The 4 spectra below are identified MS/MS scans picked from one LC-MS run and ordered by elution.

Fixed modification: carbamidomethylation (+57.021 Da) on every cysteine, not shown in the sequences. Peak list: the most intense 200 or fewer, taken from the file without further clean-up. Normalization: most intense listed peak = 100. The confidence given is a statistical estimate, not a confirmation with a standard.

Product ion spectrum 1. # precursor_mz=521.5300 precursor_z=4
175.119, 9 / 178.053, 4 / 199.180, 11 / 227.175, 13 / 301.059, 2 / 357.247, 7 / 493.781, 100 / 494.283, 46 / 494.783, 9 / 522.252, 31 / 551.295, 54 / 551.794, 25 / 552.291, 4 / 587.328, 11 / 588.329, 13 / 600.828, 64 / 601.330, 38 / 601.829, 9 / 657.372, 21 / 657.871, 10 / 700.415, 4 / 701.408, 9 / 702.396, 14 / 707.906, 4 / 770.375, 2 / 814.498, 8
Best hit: FKEYTTLVDQRPVSMIR - very likely, 90%
Fragment assignments:
mz,ion
175.119,y(1)
493.781,y(8)^2+
494.283,y(8)^2+ 13C
494.783,y(8)^2+ 13C2
522.252,int KEYT
551.295,y(9)^2+
551.794,y(9)^2+ 13C
552.291,y(9)^2+ 13C2
587.328,y(5)-18
600.828,y(10)^2+
601.330,y(10)^2+ 13C
601.829,y(10)^2+ 13C2
657.372,y(11)^2+
657.871,y(11)^2+ 13C
702.396,y(6)
770.375,b(6)

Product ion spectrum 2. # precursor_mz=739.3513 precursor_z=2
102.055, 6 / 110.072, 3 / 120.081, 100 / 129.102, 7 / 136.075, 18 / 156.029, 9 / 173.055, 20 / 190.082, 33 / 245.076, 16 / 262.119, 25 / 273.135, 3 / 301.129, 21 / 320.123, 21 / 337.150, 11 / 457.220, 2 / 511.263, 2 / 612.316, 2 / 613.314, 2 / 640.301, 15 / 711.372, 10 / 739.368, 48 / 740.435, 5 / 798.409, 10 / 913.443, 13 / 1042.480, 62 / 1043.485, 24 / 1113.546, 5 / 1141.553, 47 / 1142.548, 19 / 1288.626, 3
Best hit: HYPLTSVDEVFNG - near certain, 99%
Fragment assignments:
mz,ion
102.055,imm. E
110.072,imm. H
120.081,imm. F
136.075,imm. Y
173.055,y(2)-17
190.082,y(2)
245.076,int DE
262.119,int FN
273.135,a(2)
301.129,b(2)
320.123,y(3)-17
337.150,y(3)
457.220,b(8)^2+
511.263,b(4)
612.316,b(5)
613.314,int PLTSVD
798.409,b(7)
913.443,b(8)
1042.480,b(9)
1043.485,b(9) 13C
1141.553,b(10)
1142.548,b(10) 13C
1288.626,b(11)

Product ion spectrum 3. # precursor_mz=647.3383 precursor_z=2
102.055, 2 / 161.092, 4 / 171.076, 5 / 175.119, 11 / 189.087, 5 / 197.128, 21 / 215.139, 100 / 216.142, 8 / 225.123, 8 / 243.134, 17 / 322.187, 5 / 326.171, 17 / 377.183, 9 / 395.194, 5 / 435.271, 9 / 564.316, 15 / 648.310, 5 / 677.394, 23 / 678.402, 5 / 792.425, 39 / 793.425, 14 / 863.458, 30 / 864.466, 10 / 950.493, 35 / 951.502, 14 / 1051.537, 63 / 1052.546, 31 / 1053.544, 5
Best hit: EITSADLELFR - near certain, 99%
Fragment assignments:
mz,ion
102.055,a(1)
161.092,int TS-28
171.076,int TS-18
175.119,y(1)
189.087,int TS
215.139,a(2)
216.142,a(2) 13C
225.123,b(2)-18
243.134,b(2)
322.187,y(2)
326.171,b(3)-18
435.271,y(3)
564.316,y(4)
677.394,y(5)
678.402,y(5) 13C
792.425,y(6)
793.425,y(6) 13C
863.458,y(7)
864.466,y(7) 13C
950.493,y(8)
951.502,y(8) 13C
1051.537,y(9)
1052.546,y(9) 13C
1053.544,y(9) 13C2

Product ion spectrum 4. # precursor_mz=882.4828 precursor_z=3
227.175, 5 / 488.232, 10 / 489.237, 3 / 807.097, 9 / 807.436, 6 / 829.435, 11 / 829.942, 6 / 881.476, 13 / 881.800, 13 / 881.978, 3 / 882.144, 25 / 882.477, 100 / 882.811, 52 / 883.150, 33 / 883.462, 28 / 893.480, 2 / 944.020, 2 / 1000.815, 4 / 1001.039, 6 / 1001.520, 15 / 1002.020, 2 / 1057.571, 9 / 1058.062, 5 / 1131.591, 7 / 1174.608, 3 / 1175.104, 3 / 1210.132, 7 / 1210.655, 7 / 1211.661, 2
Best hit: IIASFINTKPEAVAASLRENMTIR - very likely, 90%
Fragment assignments:
mz,ion
227.175,b(2)
807.097,y(22)^3+
807.436,y(22)^3+ 13C
829.435,y(15)^2+
829.942,y(15)^2+ 13C
893.480,y(16)^2+
944.020,y(17)^2+
1001.039,y(18)^2+
1057.571,y(19)^2+
1174.608,y(21)^2+
1175.104,y(21)^2+ 13C
1210.132,y(22)^2+

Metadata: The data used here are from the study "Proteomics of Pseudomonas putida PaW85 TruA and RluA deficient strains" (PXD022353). Taxon: Pseudomonas putida KT2440. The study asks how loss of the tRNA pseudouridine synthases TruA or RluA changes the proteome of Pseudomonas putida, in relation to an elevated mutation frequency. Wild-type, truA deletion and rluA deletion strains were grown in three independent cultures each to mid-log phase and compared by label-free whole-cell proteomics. The digest was prepared with trypsin. MS used: LTQ Orbitrap XL.